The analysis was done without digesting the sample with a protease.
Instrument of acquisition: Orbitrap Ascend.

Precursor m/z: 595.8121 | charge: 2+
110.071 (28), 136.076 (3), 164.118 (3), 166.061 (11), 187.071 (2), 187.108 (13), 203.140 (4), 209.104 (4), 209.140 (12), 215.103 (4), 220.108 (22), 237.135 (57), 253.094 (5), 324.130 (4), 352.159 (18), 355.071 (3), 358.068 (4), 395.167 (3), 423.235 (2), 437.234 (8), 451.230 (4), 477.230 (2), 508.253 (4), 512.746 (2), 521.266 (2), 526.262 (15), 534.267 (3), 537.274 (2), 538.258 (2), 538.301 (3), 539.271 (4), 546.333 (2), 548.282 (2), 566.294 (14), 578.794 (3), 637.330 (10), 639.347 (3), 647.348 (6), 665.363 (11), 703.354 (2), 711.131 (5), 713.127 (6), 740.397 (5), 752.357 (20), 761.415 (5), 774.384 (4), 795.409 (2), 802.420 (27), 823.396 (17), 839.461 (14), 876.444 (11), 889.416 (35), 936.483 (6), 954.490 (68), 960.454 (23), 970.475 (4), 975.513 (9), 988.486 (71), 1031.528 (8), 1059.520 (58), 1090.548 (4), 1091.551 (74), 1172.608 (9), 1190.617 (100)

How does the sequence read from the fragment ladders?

Precursor m/z = 595.8121, charge = 2+, neutral mass = 1189.610 Da.

y series, read from the C-terminus, starting from water plus a proton (19.018):
y2 203.140: +184.122 = a mass that would fit A + L/I
y? 526.262: +323.122 = a mass that would fit H + W
y? 639.347: +113.085 = L/I
y? 740.397: +101.050 = T
y? 839.461: +99.064 = V
y? 954.490: +115.029 = D
y? 1091.551: +137.061 = H
Remaining mass between the last y ion and MH+: 99.07 = V

b series from the N-terminal end, starting value H+ (1.007):
b2 237.135: +236.128 = a mass that would fit H + V
b3 352.159: +115.024 = D
b4 451.230: +99.071 = V
b6 665.363: +214.133 = a mass that would fit L/I + T
b7 802.420: +137.057 = H
b? 988.486: +186.066 = a mass that would fit W, or A + D, or E + G
b? 1059.520: +71.034 = A
MH+ minus water minus the last b ion: 113.09 = L/I

These steps get as far as VHDVTLH{186.066}AL, leaving the gaps open. L stands for leucine or isoleucine, which have the same mass.

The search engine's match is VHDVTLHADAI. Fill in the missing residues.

AD weighs 186.064, for the gap of 186.066.
Total: 1189.609 Da calculated, 1189.610 Da from the precursor.

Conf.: very high
Peaks accounted for: 110.071 imm H, 187.071 int. AD, 187.108 int. DV-CO, 203.140 y2, 209.104 int. HA, 209.140 a2, 215.103 int. DV, 237.135 b2, 253.094 int. HD, 324.130 int. HAD, 352.159 b3, 395.167 int. HADA, 423.235 a4, 437.234 b8++, 451.230 b4, 508.253 y5-H2O, 521.266 b10-H2O++, 526.262 y5, 534.267 b5-H2O, 537.274 y10-H2O++, 639.347 y6, 647.348 b6-H2O, 665.363 b6, 740.397 y7, 802.420 b7, 839.461 y8, 936.483 y9-H2O, 954.490 y9, 970.475 b9-H2O, 988.486 b9, 1031.528 a10, 1059.520 b10, 1091.551 y10, 1190.617 precursor